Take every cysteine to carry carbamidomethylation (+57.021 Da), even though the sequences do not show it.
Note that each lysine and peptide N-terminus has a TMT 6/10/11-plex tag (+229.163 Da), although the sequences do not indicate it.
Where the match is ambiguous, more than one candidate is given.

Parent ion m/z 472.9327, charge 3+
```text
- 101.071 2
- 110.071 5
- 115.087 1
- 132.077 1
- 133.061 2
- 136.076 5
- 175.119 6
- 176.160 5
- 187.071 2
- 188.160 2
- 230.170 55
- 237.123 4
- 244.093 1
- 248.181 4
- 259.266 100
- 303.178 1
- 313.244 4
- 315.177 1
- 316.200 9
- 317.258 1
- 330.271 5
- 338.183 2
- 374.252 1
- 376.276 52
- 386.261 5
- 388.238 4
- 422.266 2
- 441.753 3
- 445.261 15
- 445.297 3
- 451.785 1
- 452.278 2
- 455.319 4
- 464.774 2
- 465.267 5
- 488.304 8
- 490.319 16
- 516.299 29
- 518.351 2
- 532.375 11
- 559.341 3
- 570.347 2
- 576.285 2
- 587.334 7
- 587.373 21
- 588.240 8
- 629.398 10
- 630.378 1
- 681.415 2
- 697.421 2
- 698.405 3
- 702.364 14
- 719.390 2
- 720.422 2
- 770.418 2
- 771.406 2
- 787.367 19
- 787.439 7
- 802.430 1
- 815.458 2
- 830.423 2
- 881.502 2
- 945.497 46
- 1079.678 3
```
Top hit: SAGAADQPNK
P(correct): 0.99
Runners-up: none found
Molecular formula: C54[13C]8H103N15[15N]2O20; Precursor error: -0.8 ppm; Matched intensity: 43%; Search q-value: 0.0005; Protein match: Lipoamide acyltransferase component of branched-chain alpha-keto acid dehydrogenase complex (bfmBB, P37942); Protein positions: 105-114; Protein's organism: Bacillus subtilis; Residues the ladder does not order: S1-A2
Annotated peaks: y1 (376.276), y2 (490.319), y3 (587.373), b2 (388.238), b3 (445.261), b4 (516.299), b5 (587.334), b6 (702.364), b7 (830.423), y3-NH3 (570.347), y4-H2O (697.421), y4-NH3 (698.405), a4 (488.304), a5 (559.341), a7 (802.430), imm Q (101.071), whole tag (230.170)

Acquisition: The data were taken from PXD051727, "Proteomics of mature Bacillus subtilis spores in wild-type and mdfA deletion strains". The sample analysed here came from Bacillus subtilis PY79. Sample conditions: strain: PY79; material: mature spores; extract: high pH reversed-phase peptide fraction; fraction: 2. The proteins were cleaved with trypsin. Data were collected on Orbitrap Fusion.